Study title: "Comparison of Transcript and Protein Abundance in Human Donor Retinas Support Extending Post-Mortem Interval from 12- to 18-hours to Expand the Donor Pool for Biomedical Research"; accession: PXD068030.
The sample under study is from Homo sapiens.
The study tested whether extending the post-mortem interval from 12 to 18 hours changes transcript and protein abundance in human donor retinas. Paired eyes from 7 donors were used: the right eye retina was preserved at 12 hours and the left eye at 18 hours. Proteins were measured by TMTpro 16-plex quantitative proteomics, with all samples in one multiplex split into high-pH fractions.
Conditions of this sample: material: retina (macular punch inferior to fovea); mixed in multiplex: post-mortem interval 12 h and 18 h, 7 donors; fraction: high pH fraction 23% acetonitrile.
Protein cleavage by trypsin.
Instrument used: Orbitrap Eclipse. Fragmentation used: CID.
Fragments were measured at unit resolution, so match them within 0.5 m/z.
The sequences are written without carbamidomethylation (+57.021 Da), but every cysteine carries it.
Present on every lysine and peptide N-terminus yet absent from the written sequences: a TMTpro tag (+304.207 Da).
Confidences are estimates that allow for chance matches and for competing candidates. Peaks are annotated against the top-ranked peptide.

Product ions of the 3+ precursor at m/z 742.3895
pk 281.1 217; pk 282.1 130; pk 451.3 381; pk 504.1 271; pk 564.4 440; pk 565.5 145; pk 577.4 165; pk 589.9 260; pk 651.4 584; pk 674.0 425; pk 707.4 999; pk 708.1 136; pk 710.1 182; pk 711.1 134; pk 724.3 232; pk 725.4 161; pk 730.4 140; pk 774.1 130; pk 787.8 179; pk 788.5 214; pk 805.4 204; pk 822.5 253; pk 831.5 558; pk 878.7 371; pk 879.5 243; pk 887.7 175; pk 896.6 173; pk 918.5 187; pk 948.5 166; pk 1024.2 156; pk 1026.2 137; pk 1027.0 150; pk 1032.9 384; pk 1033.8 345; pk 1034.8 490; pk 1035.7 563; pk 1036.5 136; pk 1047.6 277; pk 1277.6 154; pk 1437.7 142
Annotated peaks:
451.3,y1+
564.4,y2+
651.4,y3+
788.5,y4+
948.5,y5+
589.9,y7++
896.6,y12++
805.4,b4+
918.5,b5+
1047.6,b6+
1277.6,b8+
1437.7,b9+
787.8,b10++
831.5,b11++
822.5,b11-H2O++
887.7,b12++ or y12-H2O++
565.5,y2+ 13C
Sequences that fit: {"EWNALETECHSLK": "very strong"}
Mods: only the fixed ones
Formula: C85[13C]14H155N21[15N]4O30S
Precursor mass error: +1.0 ppm
Backbone bonds with an ion: 9 of 12
Protein's organism: Homo sapiens
Precursor neutral mass: 2224.147 Da